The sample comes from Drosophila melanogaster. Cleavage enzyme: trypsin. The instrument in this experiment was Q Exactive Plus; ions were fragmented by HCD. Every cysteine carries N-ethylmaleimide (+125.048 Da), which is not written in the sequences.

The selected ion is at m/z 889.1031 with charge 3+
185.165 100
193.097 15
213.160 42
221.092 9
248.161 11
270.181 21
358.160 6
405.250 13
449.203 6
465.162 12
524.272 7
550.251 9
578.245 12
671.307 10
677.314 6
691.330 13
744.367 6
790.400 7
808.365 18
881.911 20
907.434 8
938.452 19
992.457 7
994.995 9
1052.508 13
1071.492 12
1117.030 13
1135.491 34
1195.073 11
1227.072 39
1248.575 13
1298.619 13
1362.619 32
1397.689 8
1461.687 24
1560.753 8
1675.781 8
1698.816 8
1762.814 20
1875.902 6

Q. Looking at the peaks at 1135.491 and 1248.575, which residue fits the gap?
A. The gap is 113.084, which matches leucine or isoleucine (L/I), residue mass 113.084.

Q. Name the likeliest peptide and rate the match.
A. IVGYEDLLSDVVNICVHM(+15.99)FETK
Match confidence: almost certain, 99%

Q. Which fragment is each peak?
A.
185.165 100 a2
193.097 15 GY-CO internal
213.160 42 b2
221.092 9 GY internal
248.161 11 y2
270.181 21 b3
358.160 6 EDL internal
405.250 13 unassigned
449.203 6 VGYE internal
465.162 12 GYED internal
524.272 7 y4
550.251 9 unassigned
578.245 12 unassigned
671.307 10 y5
677.314 6 b6
691.330 13 unassigned
744.367 6 y6-CH4SO
790.400 7 b7
808.365 18 y6
881.911 20 y14²⁺
907.434 8 y7
938.452 19 y15²⁺
992.457 7 unassigned
994.995 9 y16²⁺
1052.508 13 y17²⁺
1071.492 12 y8-CH4SO
1117.030 13 y18²⁺
1135.491 34 y8
1195.073 11 y20-CH4SO²⁺
1227.072 39 y20²⁺
1248.575 13 y9
1298.619 13 y10-CH4SO
1362.619 32 y10
1397.689 8 y11-CH4SO
1461.687 24 y11
1560.753 8 y12
1675.781 8 y13
1698.816 8 y14-CH4SO
1762.814 20 y14
1875.902 6 y15